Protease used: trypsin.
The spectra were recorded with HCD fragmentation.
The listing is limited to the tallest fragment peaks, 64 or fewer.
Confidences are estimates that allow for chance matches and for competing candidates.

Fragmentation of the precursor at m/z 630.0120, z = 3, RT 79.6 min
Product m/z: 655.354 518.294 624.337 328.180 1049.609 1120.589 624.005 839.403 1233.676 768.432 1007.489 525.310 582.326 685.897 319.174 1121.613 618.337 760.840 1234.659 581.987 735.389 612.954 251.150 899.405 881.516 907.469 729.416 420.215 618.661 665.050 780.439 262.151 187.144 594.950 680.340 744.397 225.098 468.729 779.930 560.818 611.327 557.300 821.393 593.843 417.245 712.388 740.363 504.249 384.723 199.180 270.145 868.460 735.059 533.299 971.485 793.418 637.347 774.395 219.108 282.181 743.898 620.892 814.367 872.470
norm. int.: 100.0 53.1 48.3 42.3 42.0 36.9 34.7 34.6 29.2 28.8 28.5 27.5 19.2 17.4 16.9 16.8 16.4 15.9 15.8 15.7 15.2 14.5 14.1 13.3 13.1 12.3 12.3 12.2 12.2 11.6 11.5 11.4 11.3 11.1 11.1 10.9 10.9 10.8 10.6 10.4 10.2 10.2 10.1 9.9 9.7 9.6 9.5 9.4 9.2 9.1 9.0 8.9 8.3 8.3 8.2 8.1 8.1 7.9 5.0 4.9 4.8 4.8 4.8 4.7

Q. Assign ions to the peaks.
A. 655.35: y5, 518.29: y4, 624.34: parent-NH3^3, 328.18: y5^2, 1049.61: y9, 1120.59: b12, 624.01: parent-H2O^3, 839.40: b9, 1233.68: b13, 768.43: y6, 1007.49: b11, 525.31: y9^2, 582.33: y16^3 13C, 685.90: y12^2, 319.17: y5-H2O^2, 581.99: y16^3, 251.15: internal-HL, 881.52: y7, 907.47: y17-NH3^2, 729.42: y13^2, 780.44: y14^2 13C, 225.10: internal-SH, 468.73: b10^2, 779.93: y14^2, 560.82: y10^2, 821.39: b9-H2O, 417.25: y3, 504.25: b11^2, 384.72: y6^2, 637.35: y5-H2O, 282.18: internal-LAP, 872.47: y16^2

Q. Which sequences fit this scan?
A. GSGQTSHLAPALLHTLER
Confidence: 99%